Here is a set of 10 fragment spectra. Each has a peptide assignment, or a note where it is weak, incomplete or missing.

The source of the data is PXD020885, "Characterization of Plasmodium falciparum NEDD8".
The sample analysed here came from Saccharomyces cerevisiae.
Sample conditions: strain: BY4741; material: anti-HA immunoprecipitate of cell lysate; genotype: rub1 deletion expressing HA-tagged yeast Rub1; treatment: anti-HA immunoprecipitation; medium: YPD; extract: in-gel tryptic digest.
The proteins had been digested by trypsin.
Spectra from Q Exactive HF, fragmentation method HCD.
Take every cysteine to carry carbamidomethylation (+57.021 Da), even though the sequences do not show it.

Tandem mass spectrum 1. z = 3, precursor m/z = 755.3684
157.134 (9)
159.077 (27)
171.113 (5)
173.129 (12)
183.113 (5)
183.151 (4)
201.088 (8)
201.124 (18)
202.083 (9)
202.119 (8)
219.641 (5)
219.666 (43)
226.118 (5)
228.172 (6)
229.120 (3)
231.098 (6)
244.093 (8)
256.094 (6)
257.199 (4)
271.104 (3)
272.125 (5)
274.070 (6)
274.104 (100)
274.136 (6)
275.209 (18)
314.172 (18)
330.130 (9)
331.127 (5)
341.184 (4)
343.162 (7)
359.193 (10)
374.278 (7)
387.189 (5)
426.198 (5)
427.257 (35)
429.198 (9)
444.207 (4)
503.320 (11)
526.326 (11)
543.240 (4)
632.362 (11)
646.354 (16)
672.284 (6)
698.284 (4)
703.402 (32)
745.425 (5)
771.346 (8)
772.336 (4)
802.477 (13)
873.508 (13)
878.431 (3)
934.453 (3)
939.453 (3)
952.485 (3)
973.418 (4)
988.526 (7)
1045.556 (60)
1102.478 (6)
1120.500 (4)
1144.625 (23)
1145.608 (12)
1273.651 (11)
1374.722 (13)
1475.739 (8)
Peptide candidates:
1. TGDLGGSNSTTEVGDAVAEEVKK [99%]
Modifications: none | Molecular formula: C92H154N26O40 | Organism: Saccharomyces cerevisiae
Peaks accounted for: b3 at 274.104 | y10 at 1045.556 | y6 at 703.402 | b2 at 159.077 | y11 at 1144.625 | y2 at 275.209 | internal DL-CO at 201.124 | y8 at 873.508 | y7 at 802.477 | y13 at 1374.722 | y5 at 632.362 | y4 at 503.320 | a4 at 359.193 | internal SN at 202.083 | internal VAEE at 429.198 | internal AEE at 330.130 | internal GDA at 244.093 | internal AE at 201.088 | internal GDLG at 343.162 | y9 at 988.526 | y3 at 374.278 | internal VK at 228.172 | internal TE at 231.098 | b12-H2O at 1102.478 | b3-H2O at 256.094 | internal VGD at 272.125 | internal LG at 171.113 | b4 at 387.189 | b5-H2O at 426.198 | b11-H2O at 973.418 | y2-H2O at 257.199 | b5 at 444.207 | y19 2+ at 939.453 | internal DL at 229.120

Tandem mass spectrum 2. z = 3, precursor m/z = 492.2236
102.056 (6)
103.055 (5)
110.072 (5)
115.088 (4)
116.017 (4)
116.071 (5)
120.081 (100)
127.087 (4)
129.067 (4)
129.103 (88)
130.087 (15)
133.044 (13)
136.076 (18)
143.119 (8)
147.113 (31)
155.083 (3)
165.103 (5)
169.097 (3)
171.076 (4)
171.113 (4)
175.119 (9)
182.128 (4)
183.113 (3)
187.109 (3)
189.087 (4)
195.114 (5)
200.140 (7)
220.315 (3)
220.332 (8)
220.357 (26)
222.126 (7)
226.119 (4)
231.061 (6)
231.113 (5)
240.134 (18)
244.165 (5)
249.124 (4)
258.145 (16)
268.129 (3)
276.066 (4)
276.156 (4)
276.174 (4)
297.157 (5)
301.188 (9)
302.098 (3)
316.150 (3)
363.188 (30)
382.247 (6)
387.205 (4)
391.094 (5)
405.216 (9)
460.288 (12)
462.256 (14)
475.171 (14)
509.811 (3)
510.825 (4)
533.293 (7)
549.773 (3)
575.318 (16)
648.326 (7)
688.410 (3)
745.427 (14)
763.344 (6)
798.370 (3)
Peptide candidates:
1. FKEFCDDAVSEK [99%]
Modifications: only the fixed ones | Molecular formula: C64H95N15O23S | Organism: Saccharomyces cerevisiae
Peaks accounted for: imm(F) at 120.081 | y1-H2O at 129.103 | y1 at 147.113 | y3 at 363.188 | y2-H2O at 258.145 | y1-NH3 at 130.087 | y4 at 462.256 | imm(C(cam)) at 133.044 | b3 at 405.216 | y5 at 533.293 | y6 at 648.326 | imm(E) at 102.056 | y7 at 763.344 | internal CDD at 391.094 | b3-H2O at 387.205 | b2 at 276.174 | y2 at 276.156 | b4-NH3 2+ at 268.129 | internal DDA at 302.098 | y6-NH3 2+ at 316.150

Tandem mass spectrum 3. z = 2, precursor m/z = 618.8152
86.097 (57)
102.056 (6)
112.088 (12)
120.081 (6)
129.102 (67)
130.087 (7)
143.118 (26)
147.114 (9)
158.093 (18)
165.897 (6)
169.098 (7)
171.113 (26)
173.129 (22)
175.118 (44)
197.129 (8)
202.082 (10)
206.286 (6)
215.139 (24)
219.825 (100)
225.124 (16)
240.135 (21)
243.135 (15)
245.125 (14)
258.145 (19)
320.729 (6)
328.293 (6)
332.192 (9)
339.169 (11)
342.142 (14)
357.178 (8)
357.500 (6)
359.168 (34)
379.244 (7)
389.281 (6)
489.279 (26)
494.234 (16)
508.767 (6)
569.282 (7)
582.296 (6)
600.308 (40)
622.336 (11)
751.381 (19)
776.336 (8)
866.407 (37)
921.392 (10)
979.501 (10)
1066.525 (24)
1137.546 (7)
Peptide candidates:
1. VASIDEKMSTR [99%]
Modifications: none | Molecular formula: C50H89N15O19S | Organism: Saccharomyces cerevisiae
Peaks accounted for: imm(L/I) at 86.097 | y1 at 175.118 | y7 at 866.407 | b2 at 171.113 | a2 at 143.118 | y9 at 1066.525 | b3-H2O at 240.135 | y6 at 751.381 | b3 at 258.145 | y1-NH3 at 158.093 | y4 at 494.234 | imm(R-NH3) at 112.088 | y5 at 622.336 | y8 at 979.501 | y10 2+ at 569.282 | y10 at 1137.546 | imm(E) at 102.056

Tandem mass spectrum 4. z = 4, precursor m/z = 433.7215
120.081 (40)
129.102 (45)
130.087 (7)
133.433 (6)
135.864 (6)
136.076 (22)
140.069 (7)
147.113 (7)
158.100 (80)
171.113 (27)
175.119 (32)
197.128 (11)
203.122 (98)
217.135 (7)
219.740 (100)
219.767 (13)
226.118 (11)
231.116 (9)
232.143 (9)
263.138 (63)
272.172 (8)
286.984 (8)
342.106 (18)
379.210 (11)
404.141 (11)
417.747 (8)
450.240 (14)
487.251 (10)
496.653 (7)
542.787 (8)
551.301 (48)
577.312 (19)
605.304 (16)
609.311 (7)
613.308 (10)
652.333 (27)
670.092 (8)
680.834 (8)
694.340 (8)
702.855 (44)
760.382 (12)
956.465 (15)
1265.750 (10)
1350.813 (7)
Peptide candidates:
1. MVPTSDKGRFYAFGR [99%]
Modifications: none | Molecular formula: C78H118N22O21S | Organism: Saccharomyces cerevisiae
Peaks accounted for: a2 at 203.122 | y9 2+ at 551.301 | y12 2+ at 702.855 | imm(F) at 120.081 | y1 at 175.119 | y11 2+ at 652.333 | imm(Y) at 136.076 | y8-NH3 at 956.465 | y4 at 450.240 | y6 at 760.382 | y3 at 379.210 | internal VP at 197.128 | y8 2+ at 487.251 | y5 at 613.308 | b2 at 231.116 | y2 at 232.143 | y12-NH3 2+ at 694.340 | y9-NH3 2+ at 542.787

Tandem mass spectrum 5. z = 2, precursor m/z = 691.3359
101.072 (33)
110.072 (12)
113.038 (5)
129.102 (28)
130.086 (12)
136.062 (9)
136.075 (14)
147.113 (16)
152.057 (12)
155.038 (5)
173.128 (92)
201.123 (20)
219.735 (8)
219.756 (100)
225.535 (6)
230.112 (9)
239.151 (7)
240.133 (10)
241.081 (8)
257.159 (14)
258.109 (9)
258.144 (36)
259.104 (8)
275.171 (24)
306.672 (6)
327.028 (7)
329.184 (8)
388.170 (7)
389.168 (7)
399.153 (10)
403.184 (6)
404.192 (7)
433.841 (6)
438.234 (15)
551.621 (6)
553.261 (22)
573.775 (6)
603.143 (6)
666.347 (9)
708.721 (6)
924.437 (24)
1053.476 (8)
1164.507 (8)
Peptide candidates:
1. TVQESGNIDYQK [99%]
Modifications: none | Molecular formula: C58H92N16O23 | Organism: Saccharomyces cerevisiae
Peaks accounted for: a2 at 173.128 | y2-NH3 at 258.144 | imm(Q) at 101.072 | y1-H2O at 129.102 | y8 at 924.437 | y2 at 275.171 | y4 at 553.261 | b2 at 201.123 | y1 at 147.113 | y3 at 438.234 | y2-H2O at 257.159 | imm(Y) at 136.075 | y1-NH3 at 130.086 | internal QE-CO at 230.112 | internal QE at 258.109 | y5 at 666.347 | y9 at 1053.476 | internal SGN at 259.104 | y10-NH3 at 1164.507 | b3 at 329.184

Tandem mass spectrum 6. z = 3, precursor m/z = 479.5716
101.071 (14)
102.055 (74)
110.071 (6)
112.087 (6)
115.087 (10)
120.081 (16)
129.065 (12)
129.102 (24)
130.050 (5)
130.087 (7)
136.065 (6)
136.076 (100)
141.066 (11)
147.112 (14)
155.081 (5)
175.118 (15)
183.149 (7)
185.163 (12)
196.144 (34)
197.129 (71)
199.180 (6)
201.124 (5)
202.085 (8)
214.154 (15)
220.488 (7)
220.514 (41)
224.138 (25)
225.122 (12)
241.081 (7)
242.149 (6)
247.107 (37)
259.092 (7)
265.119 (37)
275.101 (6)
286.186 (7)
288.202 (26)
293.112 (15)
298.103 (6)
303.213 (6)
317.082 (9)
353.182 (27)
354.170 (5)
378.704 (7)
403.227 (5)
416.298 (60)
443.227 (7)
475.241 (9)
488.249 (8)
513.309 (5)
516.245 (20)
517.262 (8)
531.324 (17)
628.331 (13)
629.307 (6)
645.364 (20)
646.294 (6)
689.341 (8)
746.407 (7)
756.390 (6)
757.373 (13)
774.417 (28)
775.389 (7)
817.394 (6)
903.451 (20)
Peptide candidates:
1. QLEYEENDLRK [99%]
Modifications: none | Molecular formula: C61H97N17O23 | Organism: Saccharomyces cerevisiae
Peaks accounted for: imm(Y) at 136.076 | imm(E) at 102.055 | y3 at 416.298 | internal EY-CO at 265.119 | b3-H2O at 353.182 | b2-H2O at 224.138 | y1-H2O at 129.102 | y7 at 903.451 | y5 at 645.364 | b4-H2O at 516.245 | y4 at 531.324 | a2 at 214.154 | internal EY at 293.112 | a1 at 101.071 | y1 at 147.112 | y6-NH3 at 757.373 | b2-NH3 at 225.122 | y2-NH3 at 286.186 | y7-H2O 2+ at 443.227 | y6-H2O 2+ at 378.704 | y1-NH3 at 130.087 | internal EE-H2O at 241.081 | internal EE at 259.092 | y2 at 303.213 | y6-H2O at 756.390 | internal EY-H2O at 275.101 | b2 at 242.149 | imm(R-NH3) at 112.087 | y4-H2O at 513.309

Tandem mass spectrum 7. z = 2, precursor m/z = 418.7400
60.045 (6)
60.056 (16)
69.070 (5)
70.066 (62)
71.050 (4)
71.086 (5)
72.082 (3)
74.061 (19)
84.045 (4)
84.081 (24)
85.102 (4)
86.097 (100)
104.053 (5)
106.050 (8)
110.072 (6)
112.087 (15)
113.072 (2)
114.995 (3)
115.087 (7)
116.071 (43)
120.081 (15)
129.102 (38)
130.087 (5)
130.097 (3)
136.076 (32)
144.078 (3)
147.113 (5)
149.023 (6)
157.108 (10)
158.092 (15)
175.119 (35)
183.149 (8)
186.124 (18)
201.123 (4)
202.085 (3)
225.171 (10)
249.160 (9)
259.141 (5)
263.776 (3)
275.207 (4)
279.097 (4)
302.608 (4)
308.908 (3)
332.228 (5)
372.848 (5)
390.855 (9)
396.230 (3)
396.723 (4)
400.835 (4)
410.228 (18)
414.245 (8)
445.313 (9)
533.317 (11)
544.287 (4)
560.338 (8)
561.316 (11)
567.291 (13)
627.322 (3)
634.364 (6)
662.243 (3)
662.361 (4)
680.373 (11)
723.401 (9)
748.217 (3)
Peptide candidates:
1. RLGSFTR [99%]
Modifications: none | Molecular formula: C36H61N13O10
Peaks accounted for: imm(L/I) at 86.097 | y1 at 175.119 | imm(T) at 74.061 | p-NH3 2+ at 410.228 | imm(F) at 120.081 | imm(R-NH3) at 112.087 | y1-NH3 at 158.092 | y5 at 567.291 | b5 at 561.316 | y6 at 680.373 | a5 at 533.317 | y1-H2O at 157.108 | b4 at 414.245 | a6 at 634.364 | imm(S) at 60.045 | y2-NH3 at 259.141 | b6 at 662.361 | b5-NH3 at 544.287 | b4-H2O at 396.230

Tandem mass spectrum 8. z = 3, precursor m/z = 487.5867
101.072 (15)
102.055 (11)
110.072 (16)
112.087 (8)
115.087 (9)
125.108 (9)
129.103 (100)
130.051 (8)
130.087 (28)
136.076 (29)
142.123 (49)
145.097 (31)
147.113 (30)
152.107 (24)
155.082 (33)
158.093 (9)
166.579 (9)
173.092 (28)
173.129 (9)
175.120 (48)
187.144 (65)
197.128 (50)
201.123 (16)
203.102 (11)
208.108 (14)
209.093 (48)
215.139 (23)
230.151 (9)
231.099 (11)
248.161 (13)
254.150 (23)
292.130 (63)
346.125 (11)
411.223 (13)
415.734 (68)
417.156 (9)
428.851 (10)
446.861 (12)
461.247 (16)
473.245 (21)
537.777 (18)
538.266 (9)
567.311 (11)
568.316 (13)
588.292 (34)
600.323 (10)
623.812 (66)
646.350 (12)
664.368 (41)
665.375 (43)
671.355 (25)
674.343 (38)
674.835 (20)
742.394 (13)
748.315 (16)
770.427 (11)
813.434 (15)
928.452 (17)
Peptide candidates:
1. ITLEDVATALGDDK [65%]
2. ATDIDDKLEDVVK [25%]
Different peptides fit this precursor.
Peaks accounted for (best match): y1-H2O at 129.103 | y12 2+ at 623.812 | a2 at 187.144 | b2-H2O at 197.128 | y13 2+ at 674.343 | y1 at 147.113 | y1-NH3 at 130.087 | b6 at 671.355 | b2 at 215.139 | b7 at 742.394 | imm(E) at 102.055 | y4-NH3 at 417.156

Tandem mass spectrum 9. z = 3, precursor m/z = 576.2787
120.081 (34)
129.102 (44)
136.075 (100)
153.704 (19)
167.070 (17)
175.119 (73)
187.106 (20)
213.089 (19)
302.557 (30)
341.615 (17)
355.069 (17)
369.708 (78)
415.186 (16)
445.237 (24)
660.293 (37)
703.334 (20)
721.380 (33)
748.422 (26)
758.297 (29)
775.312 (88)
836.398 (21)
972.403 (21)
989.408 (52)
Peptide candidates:
1. RAESTDDVDYIMRR [90%]
Modifications: none | Molecular formula: C70H115N23O26S | Organism: Saccharomyces cerevisiae
Peaks accounted for: imm(Y) at 136.075 | b7 at 775.312 | y5 2+ at 369.708 | y1 at 175.119 | b9 at 989.408 | b6 at 660.293 | y5-NH3 at 721.380 | b7-NH3 at 758.297 | y3-NH3 at 445.237 | y6-NH3 at 836.398

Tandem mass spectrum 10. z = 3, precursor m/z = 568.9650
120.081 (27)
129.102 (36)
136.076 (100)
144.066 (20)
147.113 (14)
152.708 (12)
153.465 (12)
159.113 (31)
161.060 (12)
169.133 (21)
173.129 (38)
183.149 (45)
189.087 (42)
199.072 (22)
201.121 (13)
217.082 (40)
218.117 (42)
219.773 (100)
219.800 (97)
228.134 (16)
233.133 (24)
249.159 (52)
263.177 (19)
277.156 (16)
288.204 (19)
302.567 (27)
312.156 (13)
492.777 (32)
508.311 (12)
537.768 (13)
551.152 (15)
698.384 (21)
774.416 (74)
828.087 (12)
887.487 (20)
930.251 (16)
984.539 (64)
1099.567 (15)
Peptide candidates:
1. DTIYIDPIGGDKELR [90%]
Modifications: none | Molecular formula: C75H121N19O26 | Organism: Saccharomyces cerevisiae
Peaks accounted for: imm(Y) at 136.076 | y7 at 774.416 | y9 at 984.539 | a2 at 189.087 | b2 at 217.082 | y9 2+ at 492.777 | b2-H2O at 199.072 | y8 at 887.487 | y2 at 288.204 | internal IGG at 228.134 | y10 at 1099.567 | b3-H2O at 312.156